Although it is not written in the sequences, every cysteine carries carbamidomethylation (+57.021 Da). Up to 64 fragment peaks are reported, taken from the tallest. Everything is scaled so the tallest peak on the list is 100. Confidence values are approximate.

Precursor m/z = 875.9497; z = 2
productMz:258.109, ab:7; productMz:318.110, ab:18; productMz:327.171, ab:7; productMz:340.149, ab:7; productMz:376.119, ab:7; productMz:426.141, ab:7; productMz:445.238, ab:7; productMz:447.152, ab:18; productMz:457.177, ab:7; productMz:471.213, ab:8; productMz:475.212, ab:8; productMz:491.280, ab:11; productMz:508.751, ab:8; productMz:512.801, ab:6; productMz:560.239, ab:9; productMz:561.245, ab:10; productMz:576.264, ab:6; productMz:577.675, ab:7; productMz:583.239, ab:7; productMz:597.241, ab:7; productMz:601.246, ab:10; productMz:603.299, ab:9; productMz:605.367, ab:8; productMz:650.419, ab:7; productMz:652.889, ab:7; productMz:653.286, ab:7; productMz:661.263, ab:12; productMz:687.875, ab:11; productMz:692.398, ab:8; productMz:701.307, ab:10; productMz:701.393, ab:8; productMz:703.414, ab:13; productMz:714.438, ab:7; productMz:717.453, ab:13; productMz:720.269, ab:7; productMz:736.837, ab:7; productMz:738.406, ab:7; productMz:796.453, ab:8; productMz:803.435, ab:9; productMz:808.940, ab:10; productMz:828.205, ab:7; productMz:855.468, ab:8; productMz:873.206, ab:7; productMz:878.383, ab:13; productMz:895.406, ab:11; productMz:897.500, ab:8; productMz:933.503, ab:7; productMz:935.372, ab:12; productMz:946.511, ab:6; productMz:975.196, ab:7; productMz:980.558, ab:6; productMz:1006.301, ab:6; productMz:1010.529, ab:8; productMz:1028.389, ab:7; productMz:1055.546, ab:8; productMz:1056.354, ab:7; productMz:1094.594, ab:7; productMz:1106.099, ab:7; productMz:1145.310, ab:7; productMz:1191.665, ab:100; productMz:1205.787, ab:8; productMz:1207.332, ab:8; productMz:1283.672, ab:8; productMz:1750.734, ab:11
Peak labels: [(491.280, "y5"), (717.453, "y7"), (1094.594, "y10"), (1191.665, "y11"), (652.889, "y12²⁺"), (318.110, "b3"), (447.152, "b4"), (560.239, "b5"), (935.372, "b8")]
Sequence: DAMELPDYVLLTATAK
Conf.: 0.90
PTMs: none
Calculated mass: 1749.8859 Da
Matched intensity: 31%
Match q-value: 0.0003

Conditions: This sample is of Mus musculus origin. Conditions of this sample: material: sperm from caudal epididymis; time: 8 weeks old; multiplexed genotypes: Tmem232 knockout and wild type. Peptides were produced with trypsin as the protease. Instrument | timsTOF Pro. Where isotope peaks gave a fragment's charge, it was converted to its singly charged m/z.